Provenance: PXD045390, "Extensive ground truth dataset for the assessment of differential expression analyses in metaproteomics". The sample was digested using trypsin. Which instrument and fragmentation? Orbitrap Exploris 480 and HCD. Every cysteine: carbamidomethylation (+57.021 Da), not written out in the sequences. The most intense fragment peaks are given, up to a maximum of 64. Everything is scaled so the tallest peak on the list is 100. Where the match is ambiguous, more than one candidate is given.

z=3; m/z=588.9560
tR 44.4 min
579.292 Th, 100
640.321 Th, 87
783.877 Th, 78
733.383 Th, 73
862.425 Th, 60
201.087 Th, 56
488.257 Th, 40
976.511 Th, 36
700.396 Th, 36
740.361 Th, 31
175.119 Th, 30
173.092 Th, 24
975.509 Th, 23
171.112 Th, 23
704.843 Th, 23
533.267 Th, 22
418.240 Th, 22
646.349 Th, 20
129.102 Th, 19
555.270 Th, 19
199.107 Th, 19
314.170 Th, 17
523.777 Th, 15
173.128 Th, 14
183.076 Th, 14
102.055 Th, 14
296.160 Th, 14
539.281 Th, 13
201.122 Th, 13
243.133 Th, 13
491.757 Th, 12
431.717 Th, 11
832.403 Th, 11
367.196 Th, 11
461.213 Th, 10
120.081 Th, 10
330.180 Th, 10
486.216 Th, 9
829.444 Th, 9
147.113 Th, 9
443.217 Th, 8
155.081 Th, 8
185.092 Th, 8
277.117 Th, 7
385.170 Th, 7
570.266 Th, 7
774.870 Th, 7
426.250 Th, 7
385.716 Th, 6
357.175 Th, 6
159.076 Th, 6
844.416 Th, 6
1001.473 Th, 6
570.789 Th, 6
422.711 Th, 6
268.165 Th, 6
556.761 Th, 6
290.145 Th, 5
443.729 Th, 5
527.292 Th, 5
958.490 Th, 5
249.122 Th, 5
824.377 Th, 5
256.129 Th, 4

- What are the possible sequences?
    TPSAEPAEPDRENVPR: 0.99

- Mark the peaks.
  102.06 → immonium E
171.11 → a2
175.12 → y1
199.11 → b2
256.13 → int. PSA
357.18 → b4
385.17 → int. PSAE
385.72 → y6 2+
486.22 → b5
491.76 → y8 2+
555.27 → y15 3+
640.32 → y11 2+
704.84 → y12 2+
740.36 → y13 2+
774.87 → y14-H2O 2+
783.88 → y14 2+
832.40 → y15 2+
Probably co-isolated: EALESLDKDR (2+, m/z 588.30): b2 201.09, y2 290.15, b3 314.17, y3 418.24, y4 533.27, y5 646.35, y6 733.38, y7 862.43, y8 975.51, b9 1001.47